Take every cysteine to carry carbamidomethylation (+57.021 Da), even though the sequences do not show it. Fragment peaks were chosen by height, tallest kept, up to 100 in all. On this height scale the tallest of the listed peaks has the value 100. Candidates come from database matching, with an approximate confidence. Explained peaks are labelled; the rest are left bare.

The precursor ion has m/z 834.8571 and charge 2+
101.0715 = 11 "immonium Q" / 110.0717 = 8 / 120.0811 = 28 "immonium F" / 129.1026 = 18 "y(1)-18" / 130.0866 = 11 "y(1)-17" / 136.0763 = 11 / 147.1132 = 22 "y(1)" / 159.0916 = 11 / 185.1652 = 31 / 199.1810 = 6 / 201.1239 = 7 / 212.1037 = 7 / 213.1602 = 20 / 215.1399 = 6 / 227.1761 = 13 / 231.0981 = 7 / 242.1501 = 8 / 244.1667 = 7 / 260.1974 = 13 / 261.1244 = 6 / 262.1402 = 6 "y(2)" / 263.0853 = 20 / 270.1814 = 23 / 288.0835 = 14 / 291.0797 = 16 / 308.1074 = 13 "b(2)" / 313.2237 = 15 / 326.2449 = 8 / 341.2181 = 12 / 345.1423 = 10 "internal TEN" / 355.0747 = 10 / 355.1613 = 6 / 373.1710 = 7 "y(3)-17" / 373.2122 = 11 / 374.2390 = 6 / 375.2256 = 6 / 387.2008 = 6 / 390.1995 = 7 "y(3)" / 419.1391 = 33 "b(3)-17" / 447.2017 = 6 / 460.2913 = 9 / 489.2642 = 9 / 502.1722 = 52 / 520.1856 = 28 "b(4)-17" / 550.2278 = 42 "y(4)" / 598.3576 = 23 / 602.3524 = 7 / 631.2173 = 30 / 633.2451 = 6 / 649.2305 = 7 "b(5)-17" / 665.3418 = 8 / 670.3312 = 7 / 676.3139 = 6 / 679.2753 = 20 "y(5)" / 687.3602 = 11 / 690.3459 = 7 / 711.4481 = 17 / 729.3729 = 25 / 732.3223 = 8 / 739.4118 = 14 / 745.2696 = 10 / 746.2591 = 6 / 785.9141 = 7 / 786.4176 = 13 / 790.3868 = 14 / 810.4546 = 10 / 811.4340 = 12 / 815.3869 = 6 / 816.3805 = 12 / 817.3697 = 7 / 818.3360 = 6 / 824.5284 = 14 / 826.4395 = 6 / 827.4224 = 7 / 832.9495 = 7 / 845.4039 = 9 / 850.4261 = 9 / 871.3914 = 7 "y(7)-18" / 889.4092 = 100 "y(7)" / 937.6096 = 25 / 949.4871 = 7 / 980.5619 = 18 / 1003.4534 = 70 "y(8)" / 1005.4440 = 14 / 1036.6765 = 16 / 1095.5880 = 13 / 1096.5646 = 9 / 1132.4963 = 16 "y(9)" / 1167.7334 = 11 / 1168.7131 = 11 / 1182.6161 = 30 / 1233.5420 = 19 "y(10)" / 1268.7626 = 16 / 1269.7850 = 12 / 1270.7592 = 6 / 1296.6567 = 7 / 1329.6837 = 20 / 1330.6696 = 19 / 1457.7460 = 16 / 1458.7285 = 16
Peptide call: CFQTENPLECQDK (almost certain)
Mods: only the fixed ones; Formula: C68H105N19O26S2; Calculated monoisotopic mass: 1667.6920 Da; Precursor error: +4.6 ppm; Matched intensity: 33%; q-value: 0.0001; Protein's organism: Homo sapiens; Order not shown by the fragments: C1-F2, P7-L8

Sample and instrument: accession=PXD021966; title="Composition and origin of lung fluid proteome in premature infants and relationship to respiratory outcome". The sample was prepared from Homo sapiens. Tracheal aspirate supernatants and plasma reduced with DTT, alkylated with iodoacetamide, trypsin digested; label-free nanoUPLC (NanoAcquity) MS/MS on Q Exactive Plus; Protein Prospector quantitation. The sample: material: tracheal aspirate; clinical group: intubated premature infant with lung injury. The enzyme used for digestion was trypsin. For these spectra the fragmentation method was HCD.